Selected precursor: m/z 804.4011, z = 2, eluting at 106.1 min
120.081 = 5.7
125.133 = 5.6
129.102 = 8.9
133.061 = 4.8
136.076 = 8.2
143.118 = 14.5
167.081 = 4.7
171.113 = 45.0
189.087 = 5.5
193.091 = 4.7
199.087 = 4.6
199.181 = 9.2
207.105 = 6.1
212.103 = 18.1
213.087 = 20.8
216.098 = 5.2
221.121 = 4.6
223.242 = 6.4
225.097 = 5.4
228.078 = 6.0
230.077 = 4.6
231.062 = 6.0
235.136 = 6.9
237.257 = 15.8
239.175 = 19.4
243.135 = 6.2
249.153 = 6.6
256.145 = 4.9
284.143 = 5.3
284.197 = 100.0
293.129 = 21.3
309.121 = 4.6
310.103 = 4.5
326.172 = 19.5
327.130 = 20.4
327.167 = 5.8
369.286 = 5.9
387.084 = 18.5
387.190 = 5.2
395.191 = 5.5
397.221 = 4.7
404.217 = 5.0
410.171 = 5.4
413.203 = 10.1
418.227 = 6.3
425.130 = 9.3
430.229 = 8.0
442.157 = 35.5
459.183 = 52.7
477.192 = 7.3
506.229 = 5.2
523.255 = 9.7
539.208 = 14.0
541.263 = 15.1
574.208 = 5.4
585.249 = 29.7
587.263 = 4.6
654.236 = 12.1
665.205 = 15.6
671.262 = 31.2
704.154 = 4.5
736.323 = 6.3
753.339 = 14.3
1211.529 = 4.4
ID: GLLIPDLSQPDPNDN
Match confidence: almost certain
Formula: C69H110N18O26 | Monoisotopic mass: 1606.7839 Da | Precursor mass error: +2.4 ppm | Protein match: Tripeptidyl-peptidase sed2 (sed2, Q70J59) | Protein positions: 314-328 | Observed mass: 1606.788 Da | Termini: one end was not made by the enzyme | Order not shown by the fragments: G1-L2, I4-Q9, P12-D14
Peak annotations:
133.061 → y1
143.118 → a2
171.113 → b2
230.077 → y2-H2O
231.062 → y2-NH3
284.197 → b3
326.172 → internal IPD
327.130 → internal DPN
413.203 → internal PDLS
442.157 → y4-NH3
459.183 → y4
539.208 → internal PDPND
541.263 → internal PDLSQ
574.208 → y5
654.236 → y6-NH3
671.262 → y6

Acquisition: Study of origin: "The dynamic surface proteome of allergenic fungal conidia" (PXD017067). Recorded for this sample: strain: CEA10; material: resting conidia. Proteins were proteolysed with trypsin. Tandem mass spectra were obtained on Q Exactive.